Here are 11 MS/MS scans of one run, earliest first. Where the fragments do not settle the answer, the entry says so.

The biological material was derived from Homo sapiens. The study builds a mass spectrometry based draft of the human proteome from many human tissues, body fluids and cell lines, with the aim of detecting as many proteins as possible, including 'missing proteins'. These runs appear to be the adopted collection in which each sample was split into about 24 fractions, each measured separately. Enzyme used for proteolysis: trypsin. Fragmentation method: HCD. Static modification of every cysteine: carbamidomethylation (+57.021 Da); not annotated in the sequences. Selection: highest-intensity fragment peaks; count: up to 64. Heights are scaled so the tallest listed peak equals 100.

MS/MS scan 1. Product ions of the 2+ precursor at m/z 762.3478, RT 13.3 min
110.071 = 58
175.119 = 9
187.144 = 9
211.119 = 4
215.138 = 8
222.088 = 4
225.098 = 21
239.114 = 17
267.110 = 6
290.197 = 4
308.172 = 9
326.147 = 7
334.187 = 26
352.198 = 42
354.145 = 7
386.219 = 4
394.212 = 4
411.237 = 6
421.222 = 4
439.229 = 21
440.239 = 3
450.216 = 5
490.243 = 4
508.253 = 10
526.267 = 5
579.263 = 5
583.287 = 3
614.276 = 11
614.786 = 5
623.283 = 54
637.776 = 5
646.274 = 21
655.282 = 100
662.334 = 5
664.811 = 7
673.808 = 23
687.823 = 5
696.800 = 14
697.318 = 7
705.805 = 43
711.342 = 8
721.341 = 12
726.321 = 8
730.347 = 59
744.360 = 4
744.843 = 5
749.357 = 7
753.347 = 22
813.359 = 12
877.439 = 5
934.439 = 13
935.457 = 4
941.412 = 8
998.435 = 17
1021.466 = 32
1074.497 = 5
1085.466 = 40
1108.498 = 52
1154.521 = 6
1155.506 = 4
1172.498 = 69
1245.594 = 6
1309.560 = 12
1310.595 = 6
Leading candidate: ITHSSGQSFEQM(ox)R
Estimated probability: 99%
Formula: C62H98N20O23S
Bond coverage: 11 of 12
Interpreted peaks: 175.119 y1 | 450.216 y3 | 579.263 y4 | 726.321 y5 | 813.359 y6 | 941.412 y7 | 998.435 y8 | 1085.466 y9 | 1172.498 y10 | 1309.560 y11 | 655.282 y11++ | 705.805 y12++ | 215.138 b2 | 352.198 b3 | 439.229 b4 | 526.267 b5 | 583.287 b6 | 711.342 b7 | 1074.497 b10 | 749.357 y6-CH4SO | 934.439 y8-CH4SO | 1021.466 y9-CH4SO | 1108.498 y10-CH4SO | 623.283 y11-CH4SO++ | 646.274 y11-H2O++ | 673.808 y12-CH4SO++ | 696.800 y12-H2O++ | 334.187 b3-H2O | 421.222 b4-H2O | 508.253 b5-H2O | 187.144 a2 | 411.237 a4 | 730.347 parent-CH4SO++ | 753.347 parent-H2O++ | 211.119 TH-CO internal | 225.098 HS internal | 239.114 TH internal | 326.147 THS internal | 110.071 immonium H

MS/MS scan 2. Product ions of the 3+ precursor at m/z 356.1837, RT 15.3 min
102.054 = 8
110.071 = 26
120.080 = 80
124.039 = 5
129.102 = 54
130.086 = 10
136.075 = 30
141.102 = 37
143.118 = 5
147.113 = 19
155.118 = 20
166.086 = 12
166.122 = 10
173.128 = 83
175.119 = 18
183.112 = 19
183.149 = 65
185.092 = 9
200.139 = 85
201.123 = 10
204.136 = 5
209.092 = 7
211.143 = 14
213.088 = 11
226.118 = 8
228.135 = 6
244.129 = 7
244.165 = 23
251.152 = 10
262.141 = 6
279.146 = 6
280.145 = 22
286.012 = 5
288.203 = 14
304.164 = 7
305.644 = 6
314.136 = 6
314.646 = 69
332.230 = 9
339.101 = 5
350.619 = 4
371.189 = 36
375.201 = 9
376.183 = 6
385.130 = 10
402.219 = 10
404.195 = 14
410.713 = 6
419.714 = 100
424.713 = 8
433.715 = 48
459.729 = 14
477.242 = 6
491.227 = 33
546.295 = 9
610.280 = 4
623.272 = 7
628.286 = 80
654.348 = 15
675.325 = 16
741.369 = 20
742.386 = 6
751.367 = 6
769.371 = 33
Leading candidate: N(deam)IPIHSCPK
Estimated probability: 80%
Alternatives: NIPIHSCPK picked at isotope +1 (confidence 20%)
Interpreted peaks, taking the likeliest candidate: 147.113 y1 | 244.165 y2 | 404.195 y3 | 491.227 y4 | 628.286 y5 | 314.646 y5++ | 741.369 y6 | 371.189 y6++ | 419.714 y7++ | 129.102 y1-H2O | 130.086 y1-NH3 | 610.280 y5-H2O | 305.644 y5-H2O++ | 410.713 y7-H2O++ | 280.145 b5-NH3++ | 201.123 a2 | 385.130 HSC internal | 110.071 immonium H

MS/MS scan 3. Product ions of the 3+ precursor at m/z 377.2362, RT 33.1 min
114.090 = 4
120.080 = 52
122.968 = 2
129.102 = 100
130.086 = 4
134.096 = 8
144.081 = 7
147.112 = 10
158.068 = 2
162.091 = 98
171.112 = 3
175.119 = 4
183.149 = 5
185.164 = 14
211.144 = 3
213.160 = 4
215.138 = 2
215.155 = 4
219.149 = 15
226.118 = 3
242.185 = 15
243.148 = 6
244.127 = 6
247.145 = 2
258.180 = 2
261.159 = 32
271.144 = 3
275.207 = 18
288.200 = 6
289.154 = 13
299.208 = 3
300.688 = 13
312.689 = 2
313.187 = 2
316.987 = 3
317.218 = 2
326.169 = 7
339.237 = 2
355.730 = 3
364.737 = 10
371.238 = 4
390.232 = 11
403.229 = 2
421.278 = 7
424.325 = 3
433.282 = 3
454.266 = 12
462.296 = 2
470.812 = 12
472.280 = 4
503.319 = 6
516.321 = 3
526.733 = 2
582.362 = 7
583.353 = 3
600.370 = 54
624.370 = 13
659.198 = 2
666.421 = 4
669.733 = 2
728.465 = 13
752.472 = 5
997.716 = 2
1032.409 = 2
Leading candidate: (ac)-FVIKPIDKK
Estimated probability: 99%
Formula: C55H92N12O13
Bond coverage: 8 of 8
Interpreted peaks: 147.112 y1 | 275.207 y2 | 390.232 y3 | 503.319 y4 | 600.370 y5 | 300.688 y5++ | 728.465 y6 | 364.737 y6++ | 421.278 y7++ | 470.812 y8++ | 289.154 b2 | 129.102 y1-H2O | 130.086 y1-NH3 | 258.180 y2-NH3 | 582.362 y5-H2O | 355.730 y6-H2O++ | 462.296 y8-NH3++ | 271.144 b2-H2O | 162.091 a1 | 261.159 a2 | 183.149 PI-CO internal | 185.164 VI-CO internal | 211.144 PI internal | 213.160 VI internal | 242.185 IK internal | 244.127 DK internal | 326.169 PID internal | 339.237 IKP internal | 454.266 KPID internal | 120.080 immonium F

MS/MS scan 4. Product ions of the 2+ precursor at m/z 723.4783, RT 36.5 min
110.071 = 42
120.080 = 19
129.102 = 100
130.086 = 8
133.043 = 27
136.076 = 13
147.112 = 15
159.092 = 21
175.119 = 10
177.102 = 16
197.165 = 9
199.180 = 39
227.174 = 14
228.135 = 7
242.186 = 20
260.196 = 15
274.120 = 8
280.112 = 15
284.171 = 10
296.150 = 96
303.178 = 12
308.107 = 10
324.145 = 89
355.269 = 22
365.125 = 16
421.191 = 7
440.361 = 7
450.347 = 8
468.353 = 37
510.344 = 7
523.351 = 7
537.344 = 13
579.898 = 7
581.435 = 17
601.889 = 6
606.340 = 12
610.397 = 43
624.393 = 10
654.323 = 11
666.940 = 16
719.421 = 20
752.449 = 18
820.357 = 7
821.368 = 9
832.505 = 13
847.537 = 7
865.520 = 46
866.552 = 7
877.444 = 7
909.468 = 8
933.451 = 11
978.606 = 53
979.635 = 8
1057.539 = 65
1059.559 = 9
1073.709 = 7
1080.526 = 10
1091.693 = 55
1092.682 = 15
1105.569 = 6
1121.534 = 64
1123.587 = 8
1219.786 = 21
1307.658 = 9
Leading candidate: LLKLILQNHILK
Estimated probability: 99%
Formula: C69H124N18O15
Bond coverage: 10 of 11
Interpreted peaks: 147.112 y1 | 260.196 y2 | 510.344 y4 | 752.449 y6 | 865.520 y7 | 978.606 y8 | 1091.693 y9 | 1219.786 y10 | 610.397 y10++ | 666.940 y11++ | 227.174 b2 | 355.269 b3 | 468.353 b4 | 581.435 b5 | 537.344 b9++ | 129.102 y1-H2O | 130.086 y1-NH3 | 242.186 y2-H2O | 601.889 y10-NH3++ | 450.347 b4-H2O | 199.180 a2 | 440.361 a4 | 110.071 immonium H

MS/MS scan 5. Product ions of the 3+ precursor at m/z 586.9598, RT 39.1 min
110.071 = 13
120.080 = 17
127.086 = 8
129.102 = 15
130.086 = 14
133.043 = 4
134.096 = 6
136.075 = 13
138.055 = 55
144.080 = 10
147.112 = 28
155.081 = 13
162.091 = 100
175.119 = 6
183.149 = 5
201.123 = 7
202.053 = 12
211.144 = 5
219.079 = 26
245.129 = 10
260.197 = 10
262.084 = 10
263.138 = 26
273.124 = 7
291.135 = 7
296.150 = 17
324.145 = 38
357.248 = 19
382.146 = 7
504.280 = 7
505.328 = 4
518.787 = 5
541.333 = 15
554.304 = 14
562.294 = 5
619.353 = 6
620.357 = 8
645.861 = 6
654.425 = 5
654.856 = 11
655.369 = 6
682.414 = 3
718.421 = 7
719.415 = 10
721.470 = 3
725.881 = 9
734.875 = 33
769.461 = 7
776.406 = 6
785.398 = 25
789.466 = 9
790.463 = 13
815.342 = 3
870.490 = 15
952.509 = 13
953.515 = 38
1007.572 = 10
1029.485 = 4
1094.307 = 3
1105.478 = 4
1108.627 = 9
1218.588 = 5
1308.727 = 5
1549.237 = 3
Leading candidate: (ac)-FTCTVTHTDLPSPLK
Estimated probability: 99%
Formula: C78H123N19O25S
Bond coverage: 10 of 14
Interpreted peaks: 147.112 y1 | 260.197 y2 | 357.248 y3 | 541.333 y5 | 654.425 y6 | 870.490 y8 | 504.280 y9++ | 1308.727 y12 | 654.856 y12++ | 734.875 y13++ | 785.398 y14++ | 291.135 b2 | 1105.478 b9 | 129.102 y1-H2O | 130.086 y1-NH3 | 645.861 y12-H2O++ | 725.881 y13-H2O++ | 776.406 y14-H2O++ | 273.124 b2-H2O | 162.091 a1 | 263.138 a2 | 183.149 LP-CO internal | 201.123 TV internal | 211.144 LP internal | 262.084 TC internal | 110.071 immonium H | 120.080 immonium F | 133.043 immonium C(cam)

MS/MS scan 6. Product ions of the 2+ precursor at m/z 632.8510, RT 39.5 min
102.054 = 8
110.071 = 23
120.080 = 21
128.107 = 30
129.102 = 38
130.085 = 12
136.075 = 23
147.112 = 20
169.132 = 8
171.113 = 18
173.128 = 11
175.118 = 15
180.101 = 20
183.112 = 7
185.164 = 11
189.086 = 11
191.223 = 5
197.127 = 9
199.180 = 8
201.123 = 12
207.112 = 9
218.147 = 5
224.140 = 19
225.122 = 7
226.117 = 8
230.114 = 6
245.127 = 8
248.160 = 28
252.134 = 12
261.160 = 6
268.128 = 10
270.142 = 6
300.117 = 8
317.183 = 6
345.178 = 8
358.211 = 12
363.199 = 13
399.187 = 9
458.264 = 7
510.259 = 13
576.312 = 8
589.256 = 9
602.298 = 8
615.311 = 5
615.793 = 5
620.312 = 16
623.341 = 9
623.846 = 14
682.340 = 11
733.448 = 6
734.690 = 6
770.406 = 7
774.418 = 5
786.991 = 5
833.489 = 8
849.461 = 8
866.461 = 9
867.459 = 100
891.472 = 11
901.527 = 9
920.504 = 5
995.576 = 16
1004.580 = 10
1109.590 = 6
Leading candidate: (ac)-LNKPFLFDTK
Estimated probability: 99%
Formula: C61H93N13O16
Bond coverage: 8 of 9
Interpreted peaks: 147.112 y1 | 248.160 y2 | 510.259 y4 | 623.341 y5 | 770.406 y6 | 867.459 y7 | 995.576 y8 | 1109.590 y9 | 270.142 b2 | 129.102 y1-H2O | 130.085 y1-NH3 | 345.178 y3-H2O | 849.461 y7-H2O | 252.134 b2-H2O | 128.107 a1 | 623.846 parent-H2O++ | 358.211 PFL internal | 120.080 immonium F

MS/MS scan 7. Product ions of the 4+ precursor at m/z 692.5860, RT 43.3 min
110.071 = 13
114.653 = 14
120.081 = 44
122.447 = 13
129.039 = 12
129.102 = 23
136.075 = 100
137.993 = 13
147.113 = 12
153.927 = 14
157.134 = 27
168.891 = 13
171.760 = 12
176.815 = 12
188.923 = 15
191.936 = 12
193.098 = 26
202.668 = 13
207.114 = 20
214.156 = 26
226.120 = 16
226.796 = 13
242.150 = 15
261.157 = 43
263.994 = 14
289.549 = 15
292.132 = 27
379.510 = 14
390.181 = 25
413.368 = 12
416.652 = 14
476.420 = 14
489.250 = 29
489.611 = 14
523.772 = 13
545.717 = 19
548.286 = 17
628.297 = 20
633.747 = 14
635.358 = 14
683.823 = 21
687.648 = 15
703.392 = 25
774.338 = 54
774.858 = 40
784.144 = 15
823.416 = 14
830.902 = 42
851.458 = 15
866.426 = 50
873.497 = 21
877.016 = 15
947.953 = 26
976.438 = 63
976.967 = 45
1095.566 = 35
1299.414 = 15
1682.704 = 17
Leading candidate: FGANVLTIGYAIYECPDKDEHLNK
Estimated probability: 90%
Formula: C124H187N31O39S
Bond coverage: 11 of 23
Interpreted peaks: 147.113 y1 | 261.157 y2 | 1095.566 y9 | 548.286 y9++ | 628.297 y10++ | 774.338 y12++ | 830.902 y13++ | 947.953 y15++ | 976.438 y16++ | 390.181 b4 | 489.250 b5 | 703.392 b7 | 873.497 b9 | 129.102 y1-H2O | 866.426 y7-NH3 | 683.823 y11-H2O++ | 292.132 GYA internal | 110.071 immonium H | 120.081 immonium F | 136.075 immonium Y

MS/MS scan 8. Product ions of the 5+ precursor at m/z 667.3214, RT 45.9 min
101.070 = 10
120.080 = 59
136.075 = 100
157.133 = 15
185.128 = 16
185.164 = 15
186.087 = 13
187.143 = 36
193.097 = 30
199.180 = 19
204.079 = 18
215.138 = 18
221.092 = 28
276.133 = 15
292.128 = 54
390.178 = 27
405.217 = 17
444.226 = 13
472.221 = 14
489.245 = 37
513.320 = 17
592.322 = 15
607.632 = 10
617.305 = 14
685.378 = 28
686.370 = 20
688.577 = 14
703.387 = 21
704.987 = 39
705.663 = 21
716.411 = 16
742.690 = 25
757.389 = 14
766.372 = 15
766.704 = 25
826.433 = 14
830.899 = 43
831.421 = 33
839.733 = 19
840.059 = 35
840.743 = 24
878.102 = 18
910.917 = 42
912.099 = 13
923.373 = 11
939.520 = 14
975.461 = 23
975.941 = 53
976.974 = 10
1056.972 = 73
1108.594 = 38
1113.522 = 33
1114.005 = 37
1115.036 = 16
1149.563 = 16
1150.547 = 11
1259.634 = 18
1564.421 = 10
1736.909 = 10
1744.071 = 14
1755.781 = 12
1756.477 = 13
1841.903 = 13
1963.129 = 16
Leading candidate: FGANVLTIGYAIYECPDKDEHLNKDFFR
Estimated probability: 90%
Formula: C152H222N38O45S
Bond coverage: 13 of 27
Interpreted peaks: 826.433 y6 | 939.520 y7 | 830.899 y13++ | 910.917 y14++ | 975.461 y15++ | 1056.972 y16++ | 704.987 y16+++ | 1113.522 y17++ | 742.690 y17+++ | 766.372 y18+++ | 839.733 y20+++ | 276.133 b3 | 390.178 b4 | 489.245 b5 | 703.387 b7 | 472.221 b5-NH3 | 685.378 b7-H2O | 157.133 AI-CO internal | 185.128 AI internal | 186.087 AN internal | 187.143 LT-CO internal | 193.097 GY-CO internal | 215.138 LT internal | 221.092 GY internal | 292.128 GYA internal | 405.217 IGYA internal | 120.080 immonium F | 136.075 immonium Y | 766.704 y18+++ isotope

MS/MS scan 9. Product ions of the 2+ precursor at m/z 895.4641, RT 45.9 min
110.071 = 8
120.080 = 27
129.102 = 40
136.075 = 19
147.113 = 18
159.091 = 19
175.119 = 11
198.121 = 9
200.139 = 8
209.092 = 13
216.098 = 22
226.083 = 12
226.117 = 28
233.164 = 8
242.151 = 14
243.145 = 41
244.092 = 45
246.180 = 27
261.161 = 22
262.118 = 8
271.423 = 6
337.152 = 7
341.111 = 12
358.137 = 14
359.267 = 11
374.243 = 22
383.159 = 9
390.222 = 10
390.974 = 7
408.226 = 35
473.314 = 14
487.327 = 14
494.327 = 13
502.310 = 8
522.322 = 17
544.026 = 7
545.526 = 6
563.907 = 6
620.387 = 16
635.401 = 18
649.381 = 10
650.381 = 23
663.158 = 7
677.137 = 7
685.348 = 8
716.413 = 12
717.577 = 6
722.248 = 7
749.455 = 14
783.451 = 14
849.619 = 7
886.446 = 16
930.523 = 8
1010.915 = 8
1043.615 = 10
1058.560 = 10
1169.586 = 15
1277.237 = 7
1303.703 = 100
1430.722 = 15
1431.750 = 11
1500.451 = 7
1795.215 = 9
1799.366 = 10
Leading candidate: NENKPYLFYFNIVK picked at isotope +1
Estimated probability: 90%
Formula: C87H125N19O22
Bond coverage: 11 of 13
Interpreted peaks: 147.113 y1 | 246.180 y2 | 359.267 y3 | 473.314 y4 | 620.387 y5 | 783.451 y6 | 930.523 y7 | 1043.615 y8 | 1303.703 y10 | 716.413 y11++ | 244.092 b2 | 358.137 b3 | 1169.586 b9 | 129.102 y1-H2O | 226.083 b2-H2O | 341.111 b3-NH3 | 216.098 a2 | 886.446 parent-NH3++ | 243.145 NK internal | 261.161 LF internal | 120.080 immonium F | 136.075 immonium Y

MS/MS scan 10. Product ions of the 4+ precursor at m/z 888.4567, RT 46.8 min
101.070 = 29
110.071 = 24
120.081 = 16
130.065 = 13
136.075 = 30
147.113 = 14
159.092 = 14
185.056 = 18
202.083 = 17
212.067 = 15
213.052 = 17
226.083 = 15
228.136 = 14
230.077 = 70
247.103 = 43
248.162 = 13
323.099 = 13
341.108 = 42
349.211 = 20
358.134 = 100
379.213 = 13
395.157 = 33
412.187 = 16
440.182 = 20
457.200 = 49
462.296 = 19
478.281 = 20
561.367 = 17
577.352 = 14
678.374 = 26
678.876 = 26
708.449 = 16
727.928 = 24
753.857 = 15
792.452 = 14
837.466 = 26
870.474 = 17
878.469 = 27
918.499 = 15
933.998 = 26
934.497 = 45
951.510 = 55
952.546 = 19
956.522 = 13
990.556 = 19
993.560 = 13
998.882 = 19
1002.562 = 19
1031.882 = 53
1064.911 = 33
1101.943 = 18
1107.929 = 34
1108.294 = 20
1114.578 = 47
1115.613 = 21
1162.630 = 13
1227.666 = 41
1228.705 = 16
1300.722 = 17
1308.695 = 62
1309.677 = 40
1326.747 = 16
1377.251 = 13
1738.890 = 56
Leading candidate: DNQVVQ(deam)LHPSTVLDHKPEWVLYNEFVLTTK
Estimated probability: 55%
Alternatives: DNQVVQLHPSTVLDHKPEWVLYNEFVLTTK picked at isotope +1 (confidence 40%)
Interpreted peaks, taking the likeliest candidate: 147.113 y1 | 248.162 y2 | 349.211 y3 | 462.296 y4 | 561.367 y5 | 837.466 y7 | 951.510 y8 | 1114.578 y9 | 1227.666 y10 | 1326.747 y11 | 1738.890 y14 | 933.998 y15++ | 1308.695 y22++ | 918.499 y23+++ | 1107.929 y28+++ | 230.077 b2 | 358.134 b3 | 457.200 b4 | 934.497 y8-NH3 | 212.067 b2-H2O | 213.052 b2-NH3 | 341.108 b3-NH3 | 440.182 b4-NH3 | 202.083 a2 | 228.136 QV internal | 101.070 immonium Q | 110.071 immonium H | 120.081 immonium F | 136.075 immonium Y | 159.092 immonium W

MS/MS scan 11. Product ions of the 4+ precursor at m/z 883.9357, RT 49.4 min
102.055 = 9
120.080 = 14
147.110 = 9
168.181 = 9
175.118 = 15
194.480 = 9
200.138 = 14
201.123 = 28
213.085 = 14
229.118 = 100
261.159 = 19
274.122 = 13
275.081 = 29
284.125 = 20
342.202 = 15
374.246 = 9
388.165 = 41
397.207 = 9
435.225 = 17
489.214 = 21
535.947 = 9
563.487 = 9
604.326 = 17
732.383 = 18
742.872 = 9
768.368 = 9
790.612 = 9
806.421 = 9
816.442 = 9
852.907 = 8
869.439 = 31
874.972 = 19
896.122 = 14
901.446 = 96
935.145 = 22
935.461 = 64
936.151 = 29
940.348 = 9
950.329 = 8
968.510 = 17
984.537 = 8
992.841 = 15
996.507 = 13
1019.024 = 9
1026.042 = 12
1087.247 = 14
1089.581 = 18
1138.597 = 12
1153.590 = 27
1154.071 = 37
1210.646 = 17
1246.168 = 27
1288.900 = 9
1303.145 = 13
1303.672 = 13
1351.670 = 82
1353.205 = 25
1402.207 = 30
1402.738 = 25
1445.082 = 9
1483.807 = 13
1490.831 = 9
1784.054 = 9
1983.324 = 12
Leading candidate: VEICNLTPDALEEDAIHKWEVTVHQGSWVR picked at isotope +1
Estimated probability: 85%
Alternatives: VEICN(deam)LTPDALEEDAIHKWEVTVHQGSWVR (confidence 5%)
Formula: C156H239N43O49S
Bond coverage: 12 of 29
Interpreted peaks, taking the likeliest candidate: 175.118 y1 | 604.326 y5 | 732.383 y6 | 869.439 y7 | 435.225 y7++ | 968.510 y8 | 806.421 y13++ | 1153.590 y19++ | 1303.145 y22++ | 1351.670 y23++ | 901.446 y23+++ | 1402.207 y24++ | 935.145 y24+++ | 229.118 b2 | 342.202 b3 | 201.123 a2 | 213.085 PD internal | 274.122 IC internal | 275.081 CN internal | 284.125 PDA internal | 388.165 ICN internal | 397.207 PDAL internal | 489.214 CNLT internal | 102.055 immonium E